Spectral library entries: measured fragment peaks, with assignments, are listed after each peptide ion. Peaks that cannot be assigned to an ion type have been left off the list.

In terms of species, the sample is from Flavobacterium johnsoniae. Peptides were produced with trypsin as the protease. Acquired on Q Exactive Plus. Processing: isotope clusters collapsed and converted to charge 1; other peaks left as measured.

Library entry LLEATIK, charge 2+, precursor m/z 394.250
1. 84.081|0.02 <imm(K-NH3)>
2. 86.097|1.00 <imm(L/I)>
3. 129.102|0.03 <y1-H2O>
4. 130.086|0.02 <y1-NH3>
5. 147.113|0.07 <y1>
6. 199.180|0.25 <a2>
7. 227.175|0.05 <b2>
8. 243.134|0.01 <LE internal>
9. 260.196|0.04 <y2>
10. 284.123|0.03 <EAT-H2O internal>
11. 302.133|0.04 <EAT internal>
12. 361.244|0.02 <y3>
13. 415.218|0.01 <LEAT internal>
14. 432.281|0.04 <y4>
15. 543.313|0.05 <y5-H2O>
16. 561.323|0.24 <y5>
17. 674.403|0.20 <y6>
Match probability: 95%

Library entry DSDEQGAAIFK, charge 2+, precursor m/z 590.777
1. 84.045|0.11 <imm(E-H2O)>
2. 84.081|0.39 <imm(K-NH3)>
3. 86.097|0.82 <imm(L/I)>
4. 88.040|0.40 <a1>
5. 101.072|0.17 <imm(Q)>
6. 102.055|0.11 <imm(E)>
7. 120.081|0.34 <imm(F)>
8. 129.102|0.63 <y1-H2O>
9. 130.086|0.21 <y1-NH3>
10. 147.113|0.48 <y1>
11. 175.071|0.71 <a2>
12. 185.056|0.40 <b2-H2O>
13. 186.087|0.11 <QG internal>
14. 203.067|0.41 <b2>
15. 217.082|0.18 <DE-CO internal>
16. 245.077|0.25 <DE internal>
17. 276.170|0.11 <y2-H2O>
18. 294.181|0.76 <y2>
19. 300.081|0.50 <b3-H2O>
20. 318.093|0.26 <b3>
21. 407.265|0.20 <y3>
22. 447.139|0.08 <b4>
23. 478.301|0.21 <y4>
24. 549.342|0.08 <y5>
25. 606.361|1.00 <y6>
26. 717.391|0.31 <y7-NH3>
27. 734.414|0.36 <y7>
28. 845.454|0.09 <y8-H2O>
29. 863.457|0.22 <y8>
30. 978.489|0.16 <y9>
Match probability: 99%

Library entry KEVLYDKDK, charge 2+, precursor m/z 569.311
1. 84.081|0.98 <imm(K-NH3)>
2. 101.108|0.09 <a1>
3. 129.102|1.00 <y1-H2O>
4. 147.112|0.10 <y1>
5. 240.134|0.27 <b2-H2O>
6. 262.139|0.22 <y2>
7. 390.234|0.14 <y3>
8. 560.801|0.18 <precursor-NH3^2>
9. 781.403|0.16 <y6>
10. 880.472|0.27 <y7>
11. 1009.514|0.44 <y8>
Match probability: 99%

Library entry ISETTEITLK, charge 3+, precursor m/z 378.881
1. 84.045|0.02 <imm(E-H2O)>
2. 84.081|0.22 <imm(K-NH3)>
3. 86.097|1.00 <imm(L/I)>
4. 102.055|0.02 <imm(E)>
5. 129.103|0.24 <y1-H2O>
6. 130.087|0.10 <y1-NH3>
7. 147.113|0.17 <y1>
8. 173.129|0.05 <a2>
9. 183.113|0.02 <b2-H2O>
10. 187.145|0.05 <IT-CO internal>
11. 201.125|0.04 <b2>
12. 215.138|0.03 <IT internal>
13. 237.668|0.09 <y4^2>
14. 260.197|0.07 <y2>
15. 361.244|0.15 <y3>
16. 474.327|0.03 <y4>
17. 502.268|0.05 <y9-H2O^2>
18. 934.510|0.33 <y8>
19. 1021.543|0.33 <y9>
Match probability: 99%

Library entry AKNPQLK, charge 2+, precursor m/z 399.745
1. 70.066|0.02 <imm(P)>
2. 84.081|0.18 <imm(K-NH3)>
3. 86.097|0.05 <imm(L/I)>
4. 87.056|0.05 <imm(N)>
5. 101.071|0.04 <imm(Q)>
6. 129.102|1.00 <y1-H2O>
7. 130.086|0.04 <y1-NH3>
8. 147.112|0.09 <y1>
9. 183.113|0.05 <b2-NH3>
10. 200.139|0.23 <b2>
11. 260.197|0.04 <y2>
12. 314.183|0.04 <b3>
13. 340.160|0.07 <NPQ internal>
14. 453.243|0.04 <NPQL internal>
15. 485.308|0.33 <y4>
16. 582.326|0.05 <y5-NH3>
17. 599.351|0.46 <y5>
18. 727.445|0.16 <y6>
Match probability: 98%